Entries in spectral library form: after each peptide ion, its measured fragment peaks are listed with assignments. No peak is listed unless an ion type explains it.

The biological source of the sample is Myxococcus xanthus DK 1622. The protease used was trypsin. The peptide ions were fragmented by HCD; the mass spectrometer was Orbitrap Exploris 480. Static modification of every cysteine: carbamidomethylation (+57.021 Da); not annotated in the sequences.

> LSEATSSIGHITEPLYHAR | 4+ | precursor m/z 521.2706
273.64	23	y4^2
288.12	24	internal-SEA
308.17	13	internal-IGH
312.15	25	b3-18
378.71	74	y6^2
383.22	44	y3
434.23	12	y7-18^2
527.61	19	y14^3
561.29	29	y15^3
618.83	24	y10^2
647.34	41	y11^2
659.37	20	y5
703.88	17	y12^2
747.40	38	y13^2
756.42	100	y6
790.91	86	y14^2
841.44	77	y15^2
867.96	13	y16-18^2
868.45	23	y16-18^2 13C
876.96	87	y16^2
885.46	20	y7
986.51	76	y8
1099.59	37	y9
Confidence in the match: 99%